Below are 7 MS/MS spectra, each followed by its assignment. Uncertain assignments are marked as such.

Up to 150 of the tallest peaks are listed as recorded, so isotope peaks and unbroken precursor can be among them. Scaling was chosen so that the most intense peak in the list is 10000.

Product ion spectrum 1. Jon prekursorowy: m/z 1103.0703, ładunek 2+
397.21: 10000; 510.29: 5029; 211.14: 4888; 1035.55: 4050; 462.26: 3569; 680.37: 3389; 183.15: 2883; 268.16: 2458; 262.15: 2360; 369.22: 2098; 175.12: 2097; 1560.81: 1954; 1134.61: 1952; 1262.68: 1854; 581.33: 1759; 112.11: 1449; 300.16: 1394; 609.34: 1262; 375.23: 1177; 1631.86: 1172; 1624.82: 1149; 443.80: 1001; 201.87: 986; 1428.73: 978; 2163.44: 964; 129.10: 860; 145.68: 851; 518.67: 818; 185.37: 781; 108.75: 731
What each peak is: {"175.12": "y1", "262.15": "y2", "375.23": "y3", "462.26": "y4", "609.34": "y5", "680.37": "y6", "1035.55": "y9", "1134.61": "y10", "1262.68": "y11", "1624.82": "y14", "211.14": "b2", "268.16": "b3", "397.21": "b4", "510.29": "b5", "581.33": "b6", "1560.81": "y14-CH4SO", "112.11": "a1", "183.15": "a2", "369.22": "a4", "300.16": "GEL internal"}
Call: [Delta:H(2)C(2)]-LAGELASQM[Oxidation]QVQNIAFSLSR
Confidence: 90%
Mods: an acetaldehyde adduct on the N-terminus and oxidation on M9; Mass error: +0.0 ppm; Cleavages seen: 14 of 19; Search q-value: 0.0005; From protein: DUF541 domain-containing protein (H16_A2977, Q0K7G8)

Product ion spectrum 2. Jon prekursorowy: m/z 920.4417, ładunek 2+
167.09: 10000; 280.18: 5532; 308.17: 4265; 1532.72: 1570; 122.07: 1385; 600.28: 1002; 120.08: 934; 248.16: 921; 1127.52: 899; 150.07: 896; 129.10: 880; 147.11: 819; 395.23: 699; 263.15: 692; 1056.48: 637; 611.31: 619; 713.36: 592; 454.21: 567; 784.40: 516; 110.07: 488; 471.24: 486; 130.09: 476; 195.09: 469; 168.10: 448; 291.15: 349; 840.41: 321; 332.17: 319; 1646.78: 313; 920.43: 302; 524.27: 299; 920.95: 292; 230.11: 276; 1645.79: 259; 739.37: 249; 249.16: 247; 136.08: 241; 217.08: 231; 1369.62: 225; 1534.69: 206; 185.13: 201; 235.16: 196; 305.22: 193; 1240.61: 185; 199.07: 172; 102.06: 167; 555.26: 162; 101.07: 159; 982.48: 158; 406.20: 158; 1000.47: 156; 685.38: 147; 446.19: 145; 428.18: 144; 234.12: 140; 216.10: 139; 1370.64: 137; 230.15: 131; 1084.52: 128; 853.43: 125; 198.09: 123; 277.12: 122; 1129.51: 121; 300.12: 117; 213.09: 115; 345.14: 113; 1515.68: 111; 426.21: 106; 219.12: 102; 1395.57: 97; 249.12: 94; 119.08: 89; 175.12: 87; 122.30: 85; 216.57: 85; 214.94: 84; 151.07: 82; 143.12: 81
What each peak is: {"147.11": "y1", "248.16": "y2", "395.23": "y3", "524.27": "y4", "611.31": "y5", "739.37": "y6", "840.41": "y7", "1056.48": "y9", "1127.52": "y10", "1240.61": "y11", "1532.72": "y13", "1645.79": "y14", "195.09": "b1", "308.17": "b2", "471.24": "b3", "600.28": "b4", "713.36": "b5", "784.40": "b6", "1000.47": "b8", "129.10": "y1-H2O", "130.09": "y1-NH3", "230.15": "y2-H2O", "555.26": "y10-H2O²⁺", "1515.68": "y13-NH3", "853.43": "b7-H2O", "982.48": "b8-H2O", "167.09": "a1", "280.18": "a2", "185.13": "IA internal", "198.09": "QS-H2O internal", "199.07": "SE-H2O internal", "216.10": "QS internal", "217.08": "SE internal", "230.11": "TQ internal", "249.12": "FT internal", "277.12": "EF internal", "345.14": "QSE internal", "406.20": "LYE internal", "446.19": "SETQ internal", "101.07": "imm Q", "102.06": "imm E", "110.07": "imm H", "120.08": "imm F", "136.08": "imm Y", "168.10": "a1 isotope", "249.16": "y2 isotope"}
Call: [Carbamidomethyl]-HLYEIASETQSEFTK
Confidence: 50%
Alternatives: H[Carbamidomethyl]LYEIASETQSEFTK [40%]
From protein: Phasin (phaP1, Q0KBV4)

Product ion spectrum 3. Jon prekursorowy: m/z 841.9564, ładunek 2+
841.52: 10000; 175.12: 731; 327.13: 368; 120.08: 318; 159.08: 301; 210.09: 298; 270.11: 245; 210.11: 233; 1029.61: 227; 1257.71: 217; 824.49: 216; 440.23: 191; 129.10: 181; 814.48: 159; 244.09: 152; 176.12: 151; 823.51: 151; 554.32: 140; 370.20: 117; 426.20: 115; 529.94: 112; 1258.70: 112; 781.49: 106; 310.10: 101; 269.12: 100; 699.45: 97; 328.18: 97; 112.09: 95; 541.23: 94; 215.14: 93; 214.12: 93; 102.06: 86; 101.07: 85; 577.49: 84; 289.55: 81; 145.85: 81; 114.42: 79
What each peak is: {"175.12": "y1", "699.45": "y6", "814.48": "y7", "1029.61": "y9", "1257.71": "y11", "270.11": "b2", "327.13": "b3", "426.20": "b4", "541.23": "b5", "310.10": "b3-NH3", "101.07": "imm Q", "112.09": "imm R-NH3", "176.12": "y1 isotope"}
Call: [Delta:H(2)C(2)]-DQGVDLSKDVLALQR
Confidence: 85%
Mods: an acetaldehyde adduct on the N-terminus; Mass error: -1.0 ppm; Cleavages seen: 8 of 14; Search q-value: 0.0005; From protein: Chaperone protein DnaK (dnaK, Q0K757)

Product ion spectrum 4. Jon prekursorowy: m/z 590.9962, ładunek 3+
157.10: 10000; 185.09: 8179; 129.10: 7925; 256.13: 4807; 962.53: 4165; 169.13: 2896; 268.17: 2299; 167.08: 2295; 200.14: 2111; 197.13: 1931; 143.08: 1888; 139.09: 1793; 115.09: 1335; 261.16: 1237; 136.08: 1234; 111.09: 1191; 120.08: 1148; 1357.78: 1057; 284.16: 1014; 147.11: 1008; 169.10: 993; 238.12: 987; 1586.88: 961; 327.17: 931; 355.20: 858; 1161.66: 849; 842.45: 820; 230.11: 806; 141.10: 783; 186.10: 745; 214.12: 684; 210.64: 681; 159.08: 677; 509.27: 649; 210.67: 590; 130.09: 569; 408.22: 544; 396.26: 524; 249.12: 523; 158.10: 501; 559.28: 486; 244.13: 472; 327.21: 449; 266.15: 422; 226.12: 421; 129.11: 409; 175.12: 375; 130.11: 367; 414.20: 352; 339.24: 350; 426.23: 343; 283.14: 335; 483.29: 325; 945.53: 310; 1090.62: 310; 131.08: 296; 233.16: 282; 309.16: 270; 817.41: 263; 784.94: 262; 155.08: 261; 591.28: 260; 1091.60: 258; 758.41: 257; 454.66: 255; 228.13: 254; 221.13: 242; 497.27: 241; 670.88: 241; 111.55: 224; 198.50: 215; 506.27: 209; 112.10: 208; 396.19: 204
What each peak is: {"147.11": "y1", "261.16": "y2", "131.08": "y2²⁺", "408.22": "y3", "509.27": "y4", "962.53": "y8", "1090.62": "y9", "1161.66": "y10", "1357.78": "y12", "1586.88": "y15", "185.09": "b2", "256.13": "b3", "327.17": "b4", "414.20": "b5", "129.10": "y1-H2O", "130.09": "y1-NH3", "244.13": "y2-NH3", "670.88": "y12-NH3²⁺", "784.94": "y15-H2O²⁺", "167.08": "b2-H2O", "238.12": "b3-H2O", "309.16": "b4-H2O", "396.19": "b5-H2O", "157.10": "a2", "228.13": "a3", "115.09": "AA-CO internal", "143.08": "AA internal", "159.08": "AS internal", "169.13": "PV-CO internal", "197.13": "PV internal", "200.14": "AK internal", "214.12": "AAA internal", "221.13": "TF-CO internal", "230.11": "AAS internal", "249.12": "TF internal", "266.15": "SPV-H2O internal", "268.17": "PVA internal", "284.16": "SPV internal", "339.24": "KPL internal", "355.20": "ASPV internal", "396.26": "PVAK internal", "120.08": "imm F", "130.11": "y1-H2O isotope", "158.10": "a2 isotope", "186.10": "b2 isotope"}
Call: [Acetyl]-AAAASPVAKPLKDTFNK
Confidence: 80%

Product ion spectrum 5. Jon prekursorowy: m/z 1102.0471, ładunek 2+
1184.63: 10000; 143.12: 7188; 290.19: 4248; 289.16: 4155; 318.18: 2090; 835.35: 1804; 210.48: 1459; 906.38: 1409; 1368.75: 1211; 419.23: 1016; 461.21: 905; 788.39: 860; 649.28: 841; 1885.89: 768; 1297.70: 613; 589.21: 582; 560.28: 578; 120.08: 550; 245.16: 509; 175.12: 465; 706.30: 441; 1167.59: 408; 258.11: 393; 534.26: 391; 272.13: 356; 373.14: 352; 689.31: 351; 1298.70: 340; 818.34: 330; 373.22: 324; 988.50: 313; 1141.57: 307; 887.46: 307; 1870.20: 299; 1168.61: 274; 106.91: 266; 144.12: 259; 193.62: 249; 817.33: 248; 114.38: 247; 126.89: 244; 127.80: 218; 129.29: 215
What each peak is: {"175.12": "y1", "289.16": "y2", "461.21": "y4", "560.28": "y5", "689.31": "y6", "788.39": "y7", "887.46": "y8", "988.50": "y9", "1184.63": "y11", "1297.70": "y12", "1368.75": "y13", "1885.89": "y18", "318.18": "b2", "419.23": "b3", "534.26": "b4", "649.28": "b5", "706.30": "b6", "835.35": "b7", "906.38": "b8", "272.13": "y2-NH3", "1167.59": "y11-NH3", "817.33": "b7-H2O", "143.12": "a1", "290.19": "a2", "258.11": "GEA internal", "373.14": "DGEA internal", "120.08": "imm F", "144.12": "a1 isotope"}
Call: [Carbamidomethyl]-IFTDDGEAIPVTVVEVGDNR
Confidence: 75%

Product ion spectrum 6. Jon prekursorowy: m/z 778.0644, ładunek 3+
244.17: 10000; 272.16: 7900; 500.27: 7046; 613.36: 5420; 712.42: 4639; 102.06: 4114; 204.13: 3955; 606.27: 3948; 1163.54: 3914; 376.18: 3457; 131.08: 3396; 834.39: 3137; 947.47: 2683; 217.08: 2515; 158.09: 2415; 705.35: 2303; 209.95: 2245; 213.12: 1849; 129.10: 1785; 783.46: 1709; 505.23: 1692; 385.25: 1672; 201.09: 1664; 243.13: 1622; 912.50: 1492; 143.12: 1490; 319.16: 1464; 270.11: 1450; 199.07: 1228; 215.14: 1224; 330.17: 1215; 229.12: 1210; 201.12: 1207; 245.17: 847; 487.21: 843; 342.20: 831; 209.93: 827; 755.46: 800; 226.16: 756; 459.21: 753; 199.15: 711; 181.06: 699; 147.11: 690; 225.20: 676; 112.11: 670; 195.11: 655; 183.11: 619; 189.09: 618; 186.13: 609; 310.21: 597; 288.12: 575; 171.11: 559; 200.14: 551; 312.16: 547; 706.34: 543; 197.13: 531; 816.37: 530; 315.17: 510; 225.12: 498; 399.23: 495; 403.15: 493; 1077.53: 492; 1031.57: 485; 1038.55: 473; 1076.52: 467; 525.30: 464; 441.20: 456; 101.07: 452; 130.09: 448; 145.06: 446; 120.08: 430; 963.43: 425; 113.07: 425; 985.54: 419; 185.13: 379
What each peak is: {"147.11": "y1", "204.13": "y2", "319.16": "y3", "376.18": "y4", "505.23": "y5", "606.27": "y6", "705.35": "y7", "834.39": "y8", "947.47": "y9", "1076.52": "y10", "1163.54": "y11", "272.16": "b2", "385.25": "b3", "500.27": "b4", "613.36": "b5", "712.42": "b6", "783.46": "b7", "912.50": "b8", "129.10": "y1-H2O", "130.09": "y1-NH3", "186.13": "y2-H2O", "487.21": "y5-H2O", "816.37": "y8-H2O", "1038.55": "b10-H2O", "131.08": "a1", "244.17": "a2", "755.46": "a7", "143.12": "VA-CO internal", "145.06": "SG internal", "171.11": "VA internal", "183.11": "IS-H2O internal", "189.09": "ES-CO internal", "199.07": "ES-H2O internal", "201.09": "AE internal", "201.12": "IS internal", "215.14": "EL-CO internal", "217.08": "ES internal", "225.12": "EL-H2O internal", "229.12": "ID internal", "243.13": "EL internal", "270.11": "AES-H2O internal", "288.12": "AES internal", "312.16": "ISE-H2O internal", "330.17": "ISE internal", "342.20": "LID internal", "399.23": "DLVA internal", "403.15": "TEGD internal", "459.21": "SELE internal", "102.06": "imm E", "245.17": "a2 isotope"}
Call: [Carbamidomethyl]-TLIDLVAESGISELEVTEGDGK
Confidence: 65%

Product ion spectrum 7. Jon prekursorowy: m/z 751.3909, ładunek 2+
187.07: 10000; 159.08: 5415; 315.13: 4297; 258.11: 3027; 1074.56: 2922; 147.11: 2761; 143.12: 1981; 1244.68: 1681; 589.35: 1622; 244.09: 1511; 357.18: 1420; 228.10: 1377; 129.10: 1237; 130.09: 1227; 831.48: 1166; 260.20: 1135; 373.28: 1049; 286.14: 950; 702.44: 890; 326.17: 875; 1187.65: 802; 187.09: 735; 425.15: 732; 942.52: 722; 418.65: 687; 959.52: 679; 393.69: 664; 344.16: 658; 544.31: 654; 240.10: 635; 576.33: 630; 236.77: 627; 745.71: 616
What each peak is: {"147.11": "y1", "260.20": "y2", "373.28": "y3", "589.35": "y5", "702.44": "y6", "831.48": "y7", "959.52": "y8", "1074.56": "y9", "1187.65": "y10", "1244.68": "y11", "187.07": "b2", "258.11": "b3", "315.13": "b4", "129.10": "y1-H2O", "130.09": "y1-NH3", "942.52": "y8-NH3", "240.10": "b3-H2O", "159.08": "a2", "244.09": "N[Deamidated]Q internal", "286.14": "GLN[Deamidated] internal", "357.18": "LN[Deamidated]Q internal"}
Call: DAAGLN[Deamidated]QELSELLK
Confidence: 90%
Alternatives: DAAGLNQ[Deamidated]ELSELLK [5%]
Mods: deamidation on N6; Mass error: +0.1 ppm; Cleavages seen: 11 of 13; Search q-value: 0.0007; From protein: Large ribosomal subunit protein uL29 (rpmC, Q0K627)

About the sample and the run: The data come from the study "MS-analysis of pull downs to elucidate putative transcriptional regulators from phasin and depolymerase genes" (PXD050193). organism=Cupriavidus necator H16. The enzyme used for digestion was trypsin. Measured on Q Exactive HF. Processing: isotope clusters collapsed and converted to charge 1; other peaks left as measured.